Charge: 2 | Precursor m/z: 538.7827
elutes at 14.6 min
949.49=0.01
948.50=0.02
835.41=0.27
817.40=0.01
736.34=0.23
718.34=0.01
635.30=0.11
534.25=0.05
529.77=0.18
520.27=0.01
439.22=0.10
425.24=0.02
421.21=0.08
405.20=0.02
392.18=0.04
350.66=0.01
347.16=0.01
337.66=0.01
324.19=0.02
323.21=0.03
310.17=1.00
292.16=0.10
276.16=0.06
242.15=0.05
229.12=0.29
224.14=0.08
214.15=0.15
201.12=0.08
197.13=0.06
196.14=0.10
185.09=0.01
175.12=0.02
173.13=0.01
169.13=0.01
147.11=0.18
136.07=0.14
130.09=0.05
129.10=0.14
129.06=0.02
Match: QIVTTEETR
Confidence: very high
Modifications: none | Calculated mass: 1075.5510 Da | Precursor error: -0.1 ppm | Intensity explained: 35% | Bond coverage: 8 of 8 | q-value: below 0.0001
Peak labels: 175.12 y1+, 276.16 y2+, 405.20 y3+, 534.25 y4+, 635.30 y5+, 736.34 y6+, 835.41 y7+, 948.50 y8+, 242.15 b2+, 718.34 y6-H2O+, 817.40 y7-H2O+, 224.14 b2-H2O+, 323.21 b3-H2O+, 324.19 b3-NH3+, 425.24 b4-NH3+, 214.15 a2+, 529.77 precursor-H2O++

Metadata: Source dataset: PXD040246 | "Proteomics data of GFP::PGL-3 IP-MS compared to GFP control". The biological material was derived from Caenorhabditis elegans. Sample details: material: embryos; treatment: heat stress (26 °C); extract: GFP-Trap immunoprecipitation. Protease used: trypsin. MS instrument: Orbitrap Exploris 480 | fragmentation: HCD.